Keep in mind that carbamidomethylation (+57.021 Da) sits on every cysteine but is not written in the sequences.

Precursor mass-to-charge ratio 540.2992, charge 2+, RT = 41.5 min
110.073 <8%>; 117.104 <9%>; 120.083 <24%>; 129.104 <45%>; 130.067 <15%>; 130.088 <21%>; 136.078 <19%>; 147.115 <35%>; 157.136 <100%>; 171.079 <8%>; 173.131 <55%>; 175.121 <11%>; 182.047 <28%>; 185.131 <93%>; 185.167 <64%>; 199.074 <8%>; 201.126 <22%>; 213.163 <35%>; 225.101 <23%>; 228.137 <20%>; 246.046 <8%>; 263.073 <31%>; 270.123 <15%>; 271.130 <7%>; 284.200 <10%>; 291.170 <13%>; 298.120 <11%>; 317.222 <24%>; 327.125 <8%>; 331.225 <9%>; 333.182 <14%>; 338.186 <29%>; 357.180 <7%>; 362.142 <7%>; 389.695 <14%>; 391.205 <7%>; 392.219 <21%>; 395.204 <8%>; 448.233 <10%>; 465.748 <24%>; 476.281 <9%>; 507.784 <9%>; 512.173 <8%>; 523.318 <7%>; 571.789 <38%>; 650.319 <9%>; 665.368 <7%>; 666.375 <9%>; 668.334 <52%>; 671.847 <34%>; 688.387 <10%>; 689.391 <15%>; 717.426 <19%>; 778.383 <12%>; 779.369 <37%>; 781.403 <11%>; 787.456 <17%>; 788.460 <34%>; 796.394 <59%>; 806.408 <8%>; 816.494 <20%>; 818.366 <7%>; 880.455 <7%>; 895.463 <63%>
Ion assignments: 147.12 y1 +K, 291.17 y3 +GS, 392.22 y4 +T, 668.33 y6 +EF, 796.39 y7 +Q, 895.46 y8 +V, 448.23 y8++, 185.13 b2 +AL, 284.20 b3 +V, 129.10 y1-H2O, 130.09 y1-NH3, 650.32 y6-H2O, 778.38 y7-H2O, 779.37 y7-NH3, 389.70 y7-H2O++, 157.14 a2, 185.17 int(LV-CO), 213.16 int(LV), 228.14 int(VQ), 357.18 int(VQE), 120.08 F immonium
Ranking:
1) ALVQEFTGSK, very strong
Precursor error: +16.6 ppm; Explained intensity: 52%; Protein match: Transglycosylase domain-containing protein (RAK27_06790, A0AAW9JXX1); Organism: Carnobacterium maltaromaticum; Precursor neutral mass: 1078.584 Da

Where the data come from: Conditions of this sample: material: bacterial cells; medium: meat simulation medium; time: exponential growth phase. The proteins were cleaved with trypsin. Instrument = Q Exactive HF-X; fragmentation = HCD.